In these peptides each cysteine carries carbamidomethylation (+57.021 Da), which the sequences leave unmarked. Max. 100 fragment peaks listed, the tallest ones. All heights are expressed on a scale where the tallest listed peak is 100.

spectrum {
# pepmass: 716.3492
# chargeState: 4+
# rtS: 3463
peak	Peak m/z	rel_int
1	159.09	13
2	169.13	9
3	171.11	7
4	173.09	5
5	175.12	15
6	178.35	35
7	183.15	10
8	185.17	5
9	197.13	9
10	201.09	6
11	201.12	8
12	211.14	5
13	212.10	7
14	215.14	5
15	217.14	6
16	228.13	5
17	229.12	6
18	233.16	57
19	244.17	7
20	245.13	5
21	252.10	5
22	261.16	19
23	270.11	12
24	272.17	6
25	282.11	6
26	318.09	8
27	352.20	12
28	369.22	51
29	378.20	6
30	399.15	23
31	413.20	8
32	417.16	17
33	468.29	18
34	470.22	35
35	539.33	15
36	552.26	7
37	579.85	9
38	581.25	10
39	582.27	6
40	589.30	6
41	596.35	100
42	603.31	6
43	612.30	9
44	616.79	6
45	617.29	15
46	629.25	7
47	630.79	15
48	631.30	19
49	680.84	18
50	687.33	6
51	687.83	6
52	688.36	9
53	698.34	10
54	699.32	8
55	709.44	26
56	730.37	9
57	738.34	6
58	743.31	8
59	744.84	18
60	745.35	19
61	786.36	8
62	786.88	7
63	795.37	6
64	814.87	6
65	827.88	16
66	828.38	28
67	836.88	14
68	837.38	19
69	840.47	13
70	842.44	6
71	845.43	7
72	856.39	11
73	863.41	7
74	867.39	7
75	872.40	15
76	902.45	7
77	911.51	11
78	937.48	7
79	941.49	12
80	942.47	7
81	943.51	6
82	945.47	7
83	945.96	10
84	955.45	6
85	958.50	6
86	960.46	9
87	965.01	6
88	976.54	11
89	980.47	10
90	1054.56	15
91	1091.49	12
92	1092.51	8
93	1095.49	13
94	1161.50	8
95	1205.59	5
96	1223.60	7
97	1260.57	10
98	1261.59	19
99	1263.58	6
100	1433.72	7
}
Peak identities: 244.17 = y2, 845.43 = y7, 960.46 = y8, 1091.49 = y9, 1261.59 = y11, 631.30 = y11(2+), 680.84 = y12(2+), 730.37 = y13(2+), 945.47 = y17(2+), 201.09 = b2, 743.31 = b7-H2O, 856.39 = b8-H2O, 955.45 = b9-H2O, 173.09 = a2
ID: EAMDKGELVSDDLVVGIMDEAMNRPK
Conf.: probable
Runners-up: none
PTMs: none
Calculated mass: 2861.3609 Da
Mass error: +2.4 ppm
Share of listed intensity explained: 12%
Cleavages seen: 9 of 25
Measured neutral mass: 2861.368 Da
Order taken from the database: E1-A2, M3-V9, S10-L13, G16-I17, E20-R24, P25-K26

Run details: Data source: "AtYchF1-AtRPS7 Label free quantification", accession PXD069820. Sample species: Arabidopsis thaliana. Experimental condition: material: whole seedlings; time: 11 days old. The digesting enzyme was trypsin. Tandem mass spectra were obtained on Orbitrap Fusion Lumos by means of HCD fragmentation.